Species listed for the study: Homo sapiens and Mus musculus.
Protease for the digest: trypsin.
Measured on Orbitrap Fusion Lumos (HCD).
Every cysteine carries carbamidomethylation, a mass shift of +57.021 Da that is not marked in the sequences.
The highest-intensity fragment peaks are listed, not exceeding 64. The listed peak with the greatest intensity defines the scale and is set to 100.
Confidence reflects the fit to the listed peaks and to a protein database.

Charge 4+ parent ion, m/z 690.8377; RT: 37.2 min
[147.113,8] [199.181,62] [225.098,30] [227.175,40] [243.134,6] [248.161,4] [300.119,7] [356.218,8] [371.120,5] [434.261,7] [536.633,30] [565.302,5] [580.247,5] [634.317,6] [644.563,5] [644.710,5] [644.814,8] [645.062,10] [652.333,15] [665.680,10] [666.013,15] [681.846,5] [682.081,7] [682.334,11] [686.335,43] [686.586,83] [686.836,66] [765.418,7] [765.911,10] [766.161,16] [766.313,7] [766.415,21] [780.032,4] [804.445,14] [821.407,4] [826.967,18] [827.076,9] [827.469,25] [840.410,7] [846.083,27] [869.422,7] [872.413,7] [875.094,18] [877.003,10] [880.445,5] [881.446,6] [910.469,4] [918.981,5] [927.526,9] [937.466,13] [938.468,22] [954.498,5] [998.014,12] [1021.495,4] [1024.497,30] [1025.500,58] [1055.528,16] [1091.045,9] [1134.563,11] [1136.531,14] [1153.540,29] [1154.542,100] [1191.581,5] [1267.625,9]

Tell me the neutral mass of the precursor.
2759.322 Da; that is (m/z − 1.00728) times 4.

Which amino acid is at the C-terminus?
That is lysine (K).

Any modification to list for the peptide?
No, none.

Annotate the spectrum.
147.113 is y1, 225.098 is b2, 248.161 is y2, 536.633 is y14^3+, 580.247 is b6, 665.680 is y18^3+, 666.013 is y18^3+ 13C, 686.335 is prec-H2O^4+, 686.586 is prec-NH3^4+, 686.836 is prec-NH3^4+ 13C, 766.313 is b8, 804.445 is y14^2+, 827.076 is y23^3+, 846.083 is y24^3+, 875.094 is y25^3+, 910.469 is y16-NH3^2+, 918.981 is y16^2+, 954.498 is y17^2+, 998.014 is y18^2+, 1055.528 is y19^2+, 1091.045 is y20^2+, 1134.563 is y21^2+, 1191.581 is y22^2+

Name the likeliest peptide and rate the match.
{"HSGPNSADSANDGFVRLRGLPFGCTK": 0.99}
Likely interfering peptide: LLESGDLSMSSIK/2 at m/z 690.36, with 227.175 is b2, 356.218 is b3, 434.261 is y4, 565.302 is y5, 652.333 is y6, 765.418 is y7, 880.445 is y8, 937.466 is y9, 1024.497 is y10, 1153.540 is y11